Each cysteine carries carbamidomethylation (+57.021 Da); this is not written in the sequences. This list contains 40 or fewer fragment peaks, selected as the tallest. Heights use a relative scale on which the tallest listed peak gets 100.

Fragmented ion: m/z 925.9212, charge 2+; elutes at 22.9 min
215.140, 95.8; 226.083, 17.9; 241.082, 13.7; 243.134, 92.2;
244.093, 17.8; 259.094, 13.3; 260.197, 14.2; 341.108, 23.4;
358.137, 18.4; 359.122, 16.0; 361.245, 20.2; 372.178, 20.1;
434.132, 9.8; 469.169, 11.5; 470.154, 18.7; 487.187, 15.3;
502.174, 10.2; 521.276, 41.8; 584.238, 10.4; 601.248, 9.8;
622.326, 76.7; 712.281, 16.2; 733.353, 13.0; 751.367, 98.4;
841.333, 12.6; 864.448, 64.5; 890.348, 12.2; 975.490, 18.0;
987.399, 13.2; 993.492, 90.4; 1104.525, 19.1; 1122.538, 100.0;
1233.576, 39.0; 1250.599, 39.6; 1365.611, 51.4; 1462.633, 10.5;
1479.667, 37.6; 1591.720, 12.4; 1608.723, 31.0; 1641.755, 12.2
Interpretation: LEENDQEEIETCTLK (confidence 99%)
Matched intensity: 91%
Bond coverage: 12 of 14
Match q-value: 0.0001
Observed mass: 1849.828 Da
Ions assigned: 215.14: a2, 226.08: internal EN-18, 241.08: internal EE-18, 243.13: b2, 244.09: internal EN, 259.09: internal EE, 260.20: y2, 341.11: internal END-18, 358.14: internal NDQ, 359.12: internal END, 361.25: y3, 372.18: b3, 521.28: y4, 601.25: b5, 622.33: y5, 712.28: b6-17, 733.35: y6-18, 751.37: y6, 841.33: b7-17, 864.45: y7, 975.49: y8-18, 987.40: b8, 993.49: y8, 1104.53: y9-18, 1122.54: y9, 1233.58: y10-17, 1250.60: y10, 1365.61: y11, 1462.63: y12-17, 1479.67: y12, 1608.72: y13

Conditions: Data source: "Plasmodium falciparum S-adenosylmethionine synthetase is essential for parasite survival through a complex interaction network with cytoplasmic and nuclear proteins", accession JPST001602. Experimental condition: organism: Plasmodium falciparum; strain: NF54; extract: streptavidin pull-down of biotinylated proteins; method: nanoLC-MS/MS Orbitrap Exploris 480 DDA positive mode. The peptides come from proteins digested with trypsin. Fragmentation: HCD.